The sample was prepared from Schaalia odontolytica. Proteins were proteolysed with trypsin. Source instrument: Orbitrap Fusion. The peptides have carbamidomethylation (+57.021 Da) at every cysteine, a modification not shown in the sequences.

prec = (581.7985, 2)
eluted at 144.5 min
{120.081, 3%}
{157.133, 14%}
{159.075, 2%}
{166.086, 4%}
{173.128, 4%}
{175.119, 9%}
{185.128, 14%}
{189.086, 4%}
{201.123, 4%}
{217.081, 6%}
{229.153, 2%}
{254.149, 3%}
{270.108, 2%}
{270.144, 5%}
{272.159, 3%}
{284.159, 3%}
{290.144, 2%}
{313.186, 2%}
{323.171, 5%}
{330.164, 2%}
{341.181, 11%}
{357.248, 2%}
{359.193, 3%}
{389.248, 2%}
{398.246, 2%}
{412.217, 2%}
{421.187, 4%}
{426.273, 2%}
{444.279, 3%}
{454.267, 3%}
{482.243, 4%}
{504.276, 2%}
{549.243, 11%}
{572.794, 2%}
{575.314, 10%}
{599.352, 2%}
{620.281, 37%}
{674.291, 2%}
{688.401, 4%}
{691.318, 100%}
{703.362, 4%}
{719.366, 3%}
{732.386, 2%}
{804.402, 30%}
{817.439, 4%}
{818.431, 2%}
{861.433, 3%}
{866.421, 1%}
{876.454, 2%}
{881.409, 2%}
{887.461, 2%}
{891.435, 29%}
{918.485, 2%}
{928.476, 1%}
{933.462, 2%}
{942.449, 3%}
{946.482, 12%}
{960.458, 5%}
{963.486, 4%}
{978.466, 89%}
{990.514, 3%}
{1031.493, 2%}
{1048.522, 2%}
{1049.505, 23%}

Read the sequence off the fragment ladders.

The 2+ precursor at m/z 581.7985 corresponds to a neutral mass of 1161.582 Da.

Here is the y series, read from the C-terminus and starting from water plus a proton (19.018):
y1 175.119: +156.101 = R
y2 290.144: +115.025 = D
y3 421.187: +131.043 = M
y4 549.243: +128.056 = Q
y5 620.281: +71.038 = A
y6 691.318: +71.037 = A
y7 804.402: +113.084 = L/I
y8 891.435: +87.033 = S
y9 978.466: +87.031 = S
y10 1049.505: +71.039 = A
Last y ion to whole peptide (MH+): 113.08 = L/I

b fragments, read from the N-terminus, starting with one proton (1.007):
b2 185.128: +184.121 = a gap, perhaps A + L/I
b3 272.159: +87.031 = S
b4 359.193: +87.034 = S

The spectrum matches LASSIAAQMDR, whose calculated mass is 1161.581 Da. Note that the steps do not separate L from I.

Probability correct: 99%
Ions assigned: a2 = 157.133, int. AS = 159.075, int. SI-CO = 173.128, y1 = 175.119, b2 = 185.128, int. SI = 201.123, b3-H2O = 254.149, b3 = 272.159, y2 = 290.144, b4-H2O = 341.181, b4 = 359.193, y3 = 421.187, b5-H2O = 454.267, y4 = 549.243, prec-H2O(2+) = 572.794, y5 = 620.281, y6-NH3 = 674.291, y6 = 691.318, y7 = 804.402, y8 = 891.435, y9-H2O = 960.458, y9 = 978.466, y10-H2O = 1031.493, y10 = 1049.505